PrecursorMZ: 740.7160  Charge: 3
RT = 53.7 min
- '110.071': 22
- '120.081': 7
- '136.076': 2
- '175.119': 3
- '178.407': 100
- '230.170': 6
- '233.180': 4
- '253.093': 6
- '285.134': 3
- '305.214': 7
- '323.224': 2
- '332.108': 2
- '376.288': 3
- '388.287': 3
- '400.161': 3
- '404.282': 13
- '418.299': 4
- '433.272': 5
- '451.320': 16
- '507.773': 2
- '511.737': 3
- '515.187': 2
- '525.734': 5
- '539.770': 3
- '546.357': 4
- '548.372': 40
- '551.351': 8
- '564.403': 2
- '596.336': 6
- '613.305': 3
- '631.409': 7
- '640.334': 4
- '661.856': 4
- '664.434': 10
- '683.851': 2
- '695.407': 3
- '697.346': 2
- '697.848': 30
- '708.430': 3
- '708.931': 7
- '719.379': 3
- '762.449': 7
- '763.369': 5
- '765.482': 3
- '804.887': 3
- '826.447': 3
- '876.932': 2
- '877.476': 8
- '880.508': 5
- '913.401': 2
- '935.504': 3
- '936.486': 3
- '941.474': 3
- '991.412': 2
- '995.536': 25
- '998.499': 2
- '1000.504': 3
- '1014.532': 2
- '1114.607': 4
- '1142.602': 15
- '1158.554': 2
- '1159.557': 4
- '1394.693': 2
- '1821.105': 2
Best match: (+304.21)-VFITDDFHDMM(+15.99)PK(+304.21)
ID confidence: near certain
Lower-ranked matches: nothing close
Precursor mass error: +0.4 ppm | Bond coverage: 12 of 12 | Precursor neutral mass: 2219.126 Da | Order taken from the database: none
Peaks accounted for: 451.320 y1, 548.372 y2, 695.407 y3, 826.447 y4, 941.474 y5, 539.770 y6(2+), 613.305 y7(2+), 404.282 b1, 551.351 b2, 664.434 b3, 765.482 b4, 880.508 b5, 995.536 b6, 1142.602 b7, 640.334 b8(2+), 1394.693 b9, 697.848 b9(2+), 763.369 b10(2+), 631.409 y3-CH4SO, 762.449 y4-CH4SO, 877.476 y5-CH4SO, 1014.532 y6-CH4SO, 507.773 y6-CH4SO(2+), 376.288 a1, 1114.607 a7, 719.379 precursor-CH4SO(3+), 253.093 internal-HD, 285.134 internal-FH, 332.108 internal-TDD, 400.161 internal-DFH, 515.187 internal-DDFH, 110.071 imm(H), 120.081 imm(F), 305.214 whole tag

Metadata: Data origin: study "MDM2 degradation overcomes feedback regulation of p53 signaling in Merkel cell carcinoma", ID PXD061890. The sample was obtained from Homo sapiens. Proteins were cut into peptides with trypsin. Precursors were fragmented using HCD; instrument: Orbitrap Fusion Lumos.